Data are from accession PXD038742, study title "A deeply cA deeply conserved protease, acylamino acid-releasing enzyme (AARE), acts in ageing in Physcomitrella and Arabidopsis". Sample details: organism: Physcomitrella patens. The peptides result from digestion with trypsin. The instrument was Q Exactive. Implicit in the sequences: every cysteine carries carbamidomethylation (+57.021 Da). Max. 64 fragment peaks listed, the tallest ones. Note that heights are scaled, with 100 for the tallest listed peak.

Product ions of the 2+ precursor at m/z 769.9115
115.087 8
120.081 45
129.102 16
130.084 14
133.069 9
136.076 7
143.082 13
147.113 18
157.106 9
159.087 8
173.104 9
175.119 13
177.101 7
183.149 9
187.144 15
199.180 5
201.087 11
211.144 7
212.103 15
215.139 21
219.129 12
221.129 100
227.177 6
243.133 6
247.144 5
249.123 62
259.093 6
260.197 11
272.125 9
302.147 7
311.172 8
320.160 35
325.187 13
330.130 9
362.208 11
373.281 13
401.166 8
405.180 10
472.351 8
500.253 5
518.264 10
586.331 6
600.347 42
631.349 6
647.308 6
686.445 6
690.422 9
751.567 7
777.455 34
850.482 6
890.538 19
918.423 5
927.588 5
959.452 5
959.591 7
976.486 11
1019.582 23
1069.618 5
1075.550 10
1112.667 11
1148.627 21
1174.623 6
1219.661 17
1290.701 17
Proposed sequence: TFAAEEISSMVLIK - 0.99
PTMs: none
Molecular formula: C69H115N15O22S
Mass error: +1.5 ppm
Share of listed intensity explained: 65%
Cleavages seen: 11 of 13
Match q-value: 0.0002
Precursor neutral mass: 1537.808 Da
Order not shown by the fragments: T1-F2, S9-M10
Ion assignments: y(1) 147.113 | y(2) 260.197 | y(3) 373.281 | y(4) 472.351 | y(6) 690.422 | y(7) 777.455 | y(8) 890.538 | y(9) 1019.582 | y(10) 1148.627 | y(11) 1219.661 | y(12) 1290.701 | b(2) 249.123 | b(3) 320.160 | y(1)-H2O 129.102 | y(1)-NH3 130.084 | b(3)-H2O 302.147 | b(9)-H2O 918.423 | a(2) 221.129 | int(AA-CO) 115.087 | int(AA) 143.082 | int(LI-CO) 199.180 | int(AE) 201.087 | int(EI-CO) 215.139 | int(LI) 227.177 | int(EI) 243.133 | int(EE) 259.093 | int(AAE) 272.125 | int(AEE) 330.130 | int(AAEE) 401.166 | int(SSMV) 405.180 | imm F 120.081